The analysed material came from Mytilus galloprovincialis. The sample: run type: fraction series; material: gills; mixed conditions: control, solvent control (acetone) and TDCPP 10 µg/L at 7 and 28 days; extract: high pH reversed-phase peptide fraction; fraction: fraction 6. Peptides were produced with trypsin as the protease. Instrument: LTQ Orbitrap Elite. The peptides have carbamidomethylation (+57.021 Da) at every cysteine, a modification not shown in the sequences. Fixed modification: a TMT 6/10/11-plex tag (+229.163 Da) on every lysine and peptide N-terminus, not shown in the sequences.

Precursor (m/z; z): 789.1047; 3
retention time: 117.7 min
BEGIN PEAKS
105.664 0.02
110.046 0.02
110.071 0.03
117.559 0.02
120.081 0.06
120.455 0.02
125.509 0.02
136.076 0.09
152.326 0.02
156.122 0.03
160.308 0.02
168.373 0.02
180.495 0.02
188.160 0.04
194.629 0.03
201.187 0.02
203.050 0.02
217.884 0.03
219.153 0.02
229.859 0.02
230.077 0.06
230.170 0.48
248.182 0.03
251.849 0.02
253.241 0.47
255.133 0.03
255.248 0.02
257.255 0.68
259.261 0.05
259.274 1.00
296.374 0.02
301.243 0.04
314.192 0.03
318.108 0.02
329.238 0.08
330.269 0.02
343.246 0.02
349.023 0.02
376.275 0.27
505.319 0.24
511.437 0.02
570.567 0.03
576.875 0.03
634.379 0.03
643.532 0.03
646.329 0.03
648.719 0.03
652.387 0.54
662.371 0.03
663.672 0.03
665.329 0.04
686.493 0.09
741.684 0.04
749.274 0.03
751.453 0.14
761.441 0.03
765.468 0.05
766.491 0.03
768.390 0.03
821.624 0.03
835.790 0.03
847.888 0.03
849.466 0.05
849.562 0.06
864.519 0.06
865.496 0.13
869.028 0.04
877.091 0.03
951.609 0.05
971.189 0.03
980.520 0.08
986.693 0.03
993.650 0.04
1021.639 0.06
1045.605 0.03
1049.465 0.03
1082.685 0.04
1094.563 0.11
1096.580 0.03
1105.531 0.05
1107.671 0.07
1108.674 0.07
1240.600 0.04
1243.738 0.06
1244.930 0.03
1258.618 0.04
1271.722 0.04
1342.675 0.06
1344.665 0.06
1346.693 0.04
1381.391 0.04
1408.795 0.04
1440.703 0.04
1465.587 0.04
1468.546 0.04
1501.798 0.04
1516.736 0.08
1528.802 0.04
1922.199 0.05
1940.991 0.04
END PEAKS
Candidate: VKYTASYNDNVFEK
Chance of being right: 99%
Modifications: only the fixed ones; Elemental formula: C100[13C]12H172N21[15N]3O31; Theoretical neutral mass: 2364.2934 Da; Intensity explained: 39%; Cleavages seen: 12 of 13; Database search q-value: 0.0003; From protein: peptidylprolyl isomerase (MGAL_10B081789, A0A8B6G566); Protein's organism: Mytilus galloprovincialis; Order not shown by the fragments: T4-A5
Fragment ions:
120.081	F immonium
136.076	Y immonium
230.170	whole tag
301.243	a1
329.238	b1
376.275	y1
505.319	y2
634.379	y3-H2O
652.387	y3
686.493	b2
751.453	y4
849.562	b3
865.496	y5
980.520	y6
993.650	a5
1021.639	b5
1094.563	y7
1108.674	b6
1240.600	y8-NH3
1243.738	a7
1271.722	b7
1344.665	y9
1516.736	y11